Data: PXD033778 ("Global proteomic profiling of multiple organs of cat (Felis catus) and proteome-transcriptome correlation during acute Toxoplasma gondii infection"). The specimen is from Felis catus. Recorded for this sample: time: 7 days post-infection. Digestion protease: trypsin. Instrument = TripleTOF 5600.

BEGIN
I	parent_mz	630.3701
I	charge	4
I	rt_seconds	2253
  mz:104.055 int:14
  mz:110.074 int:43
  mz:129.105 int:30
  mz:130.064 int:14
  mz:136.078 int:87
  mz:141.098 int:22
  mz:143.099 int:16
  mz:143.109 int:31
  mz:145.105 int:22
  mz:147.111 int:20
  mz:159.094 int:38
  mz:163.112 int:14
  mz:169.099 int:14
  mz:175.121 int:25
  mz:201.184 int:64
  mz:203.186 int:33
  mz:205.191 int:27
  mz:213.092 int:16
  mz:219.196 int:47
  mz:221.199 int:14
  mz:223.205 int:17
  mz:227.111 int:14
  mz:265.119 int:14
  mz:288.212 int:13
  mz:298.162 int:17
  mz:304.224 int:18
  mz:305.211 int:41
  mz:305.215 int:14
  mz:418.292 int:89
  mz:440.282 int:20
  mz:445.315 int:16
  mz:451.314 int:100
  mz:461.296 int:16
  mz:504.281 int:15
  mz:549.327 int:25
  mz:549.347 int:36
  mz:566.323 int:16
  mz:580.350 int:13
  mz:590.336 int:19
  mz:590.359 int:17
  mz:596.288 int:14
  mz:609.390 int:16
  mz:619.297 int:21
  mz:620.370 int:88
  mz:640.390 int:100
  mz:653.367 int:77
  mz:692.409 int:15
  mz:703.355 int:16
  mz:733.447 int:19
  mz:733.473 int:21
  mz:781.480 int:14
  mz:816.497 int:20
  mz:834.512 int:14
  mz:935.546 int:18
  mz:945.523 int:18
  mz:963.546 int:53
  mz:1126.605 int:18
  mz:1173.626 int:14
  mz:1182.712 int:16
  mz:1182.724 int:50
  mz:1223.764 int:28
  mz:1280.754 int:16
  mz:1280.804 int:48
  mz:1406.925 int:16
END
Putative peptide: [iTRAQ8plex]-LMALTEYIPPK[iTRAQ8plex]PAVNPR - secure
Calculated monoisotopic mass: 2517.4603 Da
Intensity explained: 41%
Backbone bonds with an ion: 11 of 16
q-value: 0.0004
Protein: Large ribosomal subunit protein uL10m (MRPL10, A0ABI8AJM4)
Residues: 132-148
Taxon: Felis catus
Precursor neutral mass: 2517.451 Da
Residues the ladder does not order: P10-K11, P12-P16
Interpreted peaks: y1 175.121, y6 653.367, y8 1182.724, y9^2 640.390, b1 418.292, b2 549.347, b3 620.370, b4 733.447, b5 834.512, b6 963.546, b7 1126.605, b5-18 816.497, b6-18 945.523, a6 935.546, imm. M 104.055, imm. Y 136.078, tag ion 305.211